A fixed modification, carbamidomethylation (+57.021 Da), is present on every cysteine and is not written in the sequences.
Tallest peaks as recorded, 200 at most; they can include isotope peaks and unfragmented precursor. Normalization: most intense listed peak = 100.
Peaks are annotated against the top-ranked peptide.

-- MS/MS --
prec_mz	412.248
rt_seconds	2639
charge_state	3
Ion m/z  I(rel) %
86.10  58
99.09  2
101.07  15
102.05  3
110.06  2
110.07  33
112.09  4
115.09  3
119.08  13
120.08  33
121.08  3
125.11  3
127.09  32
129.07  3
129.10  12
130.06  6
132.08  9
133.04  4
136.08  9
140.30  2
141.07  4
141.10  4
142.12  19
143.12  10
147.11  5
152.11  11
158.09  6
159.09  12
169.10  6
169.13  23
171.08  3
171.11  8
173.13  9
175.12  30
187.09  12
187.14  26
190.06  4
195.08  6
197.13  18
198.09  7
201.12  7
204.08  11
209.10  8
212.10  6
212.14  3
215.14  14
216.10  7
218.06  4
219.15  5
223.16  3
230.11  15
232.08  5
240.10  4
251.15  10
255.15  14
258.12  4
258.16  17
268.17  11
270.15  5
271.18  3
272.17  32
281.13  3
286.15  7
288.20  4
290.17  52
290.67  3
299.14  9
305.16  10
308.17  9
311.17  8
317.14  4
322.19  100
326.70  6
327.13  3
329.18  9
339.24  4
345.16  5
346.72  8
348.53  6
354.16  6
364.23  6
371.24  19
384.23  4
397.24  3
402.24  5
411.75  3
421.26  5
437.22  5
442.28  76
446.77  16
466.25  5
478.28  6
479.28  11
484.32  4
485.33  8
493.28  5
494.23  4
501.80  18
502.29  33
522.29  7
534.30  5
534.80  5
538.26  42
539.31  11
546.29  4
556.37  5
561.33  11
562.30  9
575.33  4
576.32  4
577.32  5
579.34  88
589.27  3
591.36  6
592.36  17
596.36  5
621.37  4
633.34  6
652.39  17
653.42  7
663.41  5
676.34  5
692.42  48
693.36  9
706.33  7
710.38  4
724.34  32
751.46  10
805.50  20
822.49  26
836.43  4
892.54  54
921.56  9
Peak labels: immonium L/I at 86.10, immonium Q at 101.07, immonium H at 110.07, immonium R-NH3 at 112.09, AV-CO internal at 143.12, y_1-NH3 at 158.09, AV internal at 171.11, SL-CO internal at 173.13, y_1 at 175.12, a_2 at 187.14, b_2-H2O at 197.13, QS-H2O internal at 198.09, SL internal at 201.12, HA internal at 209.10, TQ-H2O internal at 212.10, b_2 at 215.14, QS internal at 216.10, LH-CO internal at 223.16, TQ internal at 230.11, LH internal at 251.15, y_2-NH3 at 255.15, AVP internal at 268.17, y_2 at 272.17, y_5^2+ at 290.17, y_5^2+ 13C at 290.67, TQS-H2O internal at 299.14, HAV internal at 308.17, QSL-H2O internal at 311.17, TQS internal at 317.14, LHA internal at 322.19, QSL internal at 329.18, y_6^2+ at 346.72, LLH internal at 364.23, y_3 at 371.24, LHAV internal at 421.26, y_4 at 442.28, y_8^2+ at 446.77, y_9-H2O^2+ at 501.80, y_9-NH3^2+ at 502.29, b_10-NH3^2+ at 522.29, y_10^2+ at 561.33, y_5 at 579.34, y_6 at 692.42, y_7 at 805.50, y_8 at 892.54
Hits:
  LTQSLLHAVPR: 99%
Modified residues: none; Formula: C55H95N17O15; Theoretical neutral mass: 1233.7194 Da; Matched intensity: 58%; From protein: CBF/Mak21 family protein (TGME49_319658, A0A125YPA7); Location: 325-335; Protein's organism: Toxoplasma gondii
Likely interfering peptide: GCPVAVLHNLR, 3+, precursor 412.56. Ions: b_2 at 218.06, y_2 at 288.20, y_4 at 539.31, y_5 at 652.39, y_6 at 751.46, y_7 at 822.49, y_8 at 921.56

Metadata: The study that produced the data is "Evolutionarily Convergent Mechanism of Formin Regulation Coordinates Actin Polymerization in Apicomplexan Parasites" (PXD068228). organism=Toxoplasma gondii ME49. Bead-bound proteins boiled in reducing buffer, partly separated on 12% Bis-Tris gel, Coomassie-stained, excised, reduced, alkylated, trypsin-digested in gel; 2 h C18 nanoLC on Orbitrap Eclipse, data-dependent HCD MS2. Recorded for this sample: strain: ME49; extract: in-gel tryptic digest. Digest: trypsin. Source instrument: Orbitrap Eclipse.